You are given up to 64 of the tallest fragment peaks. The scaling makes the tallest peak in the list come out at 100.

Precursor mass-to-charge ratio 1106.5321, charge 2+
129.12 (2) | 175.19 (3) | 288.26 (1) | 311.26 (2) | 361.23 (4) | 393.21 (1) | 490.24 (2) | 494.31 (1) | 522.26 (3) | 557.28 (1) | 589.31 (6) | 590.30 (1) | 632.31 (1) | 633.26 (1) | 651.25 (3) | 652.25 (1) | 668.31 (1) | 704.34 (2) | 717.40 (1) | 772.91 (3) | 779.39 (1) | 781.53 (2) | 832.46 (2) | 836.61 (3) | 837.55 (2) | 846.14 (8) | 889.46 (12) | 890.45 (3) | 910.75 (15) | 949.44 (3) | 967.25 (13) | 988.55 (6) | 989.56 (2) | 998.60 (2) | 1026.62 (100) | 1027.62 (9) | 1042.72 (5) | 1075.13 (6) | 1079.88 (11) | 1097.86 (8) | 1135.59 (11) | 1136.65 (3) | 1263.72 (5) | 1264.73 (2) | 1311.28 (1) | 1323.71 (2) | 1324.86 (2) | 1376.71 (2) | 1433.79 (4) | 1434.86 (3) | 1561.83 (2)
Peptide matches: {"KC[+47.9847]LEEQGLKFVGQDVEGER": "probable"}
Mods: trioxidation on C2
Monoisotopic mass: 2211.0478 Da
Bond coverage: 16 of 18
Protein: CTP synthase 1 (CTPS1, P17812)
Observed mass: 2211.050 Da
Assigned peaks: y16++ 910.75, y17++ 967.25, y8+ 889.46, y10+ 1135.59, y15++ 846.14, y5+ 589.31, y9+ 988.55, y18++ 1042.72, y11+ 1263.72, y13+ 1433.79, y3+ 361.23, y8+ iso1 890.45, y10+ iso1 1136.65, b5+ 651.25, y1+ 175.19, b4+ 522.26, y13+ iso1 1434.86, b8+ 949.44, y9+ iso1 989.56, y6+ 704.34, y4+ 490.24, y14+ 1561.83, y11+ iso1 1264.73, y14++ 781.53, y7+ 832.46, b11+ iso1 1324.86, b11+ 1323.71, b6+ 779.39, b5-H2O+ 633.26, b3+ 393.21, y5+ iso1 590.30, b5+ iso1 652.25

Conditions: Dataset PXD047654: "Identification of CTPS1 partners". Sample: Homo sapiens. Sample details: strain: HEK293T; material: cells; extract: GFP-Trap immunoprecipitate, on-bead tryptic digest. Protease used: trypsin. Recorded with HCD fragmentation (instrument: Orbitrap Fusion). MS2 resolution: low (0.5 m/z tolerance).